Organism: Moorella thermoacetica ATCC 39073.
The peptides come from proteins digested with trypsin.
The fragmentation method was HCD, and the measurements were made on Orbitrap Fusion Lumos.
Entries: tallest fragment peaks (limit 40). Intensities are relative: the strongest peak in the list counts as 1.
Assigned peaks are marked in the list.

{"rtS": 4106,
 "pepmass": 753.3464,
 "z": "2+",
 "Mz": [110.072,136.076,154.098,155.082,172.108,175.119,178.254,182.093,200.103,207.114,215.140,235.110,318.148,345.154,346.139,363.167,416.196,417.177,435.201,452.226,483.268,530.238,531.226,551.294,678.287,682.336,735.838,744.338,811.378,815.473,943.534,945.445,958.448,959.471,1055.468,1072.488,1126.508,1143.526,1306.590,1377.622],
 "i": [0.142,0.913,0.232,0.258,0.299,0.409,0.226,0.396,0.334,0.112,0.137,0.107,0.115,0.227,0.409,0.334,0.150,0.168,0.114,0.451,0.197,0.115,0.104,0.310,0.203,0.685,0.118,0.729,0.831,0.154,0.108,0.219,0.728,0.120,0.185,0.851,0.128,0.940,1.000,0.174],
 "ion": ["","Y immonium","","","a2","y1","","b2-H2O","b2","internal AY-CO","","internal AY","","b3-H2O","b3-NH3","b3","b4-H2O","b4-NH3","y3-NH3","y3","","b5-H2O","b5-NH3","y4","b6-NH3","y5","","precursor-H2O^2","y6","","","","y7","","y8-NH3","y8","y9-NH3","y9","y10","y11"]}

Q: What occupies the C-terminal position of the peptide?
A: Arginine (R).

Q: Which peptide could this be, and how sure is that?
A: QAYANFEMVYNR (confident)

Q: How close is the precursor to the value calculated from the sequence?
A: Theory gives m/z 753.3457; the error is then +0.9 ppm.

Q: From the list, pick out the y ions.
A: y1, y3, y4, y5, y6, y7, y8, y9, y10 and y11.

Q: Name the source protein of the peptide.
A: BREX system P-loop protein BrxC (Moth_2242, Q2RGB0), residues 1018 to 1029 (shared; other genes: 1).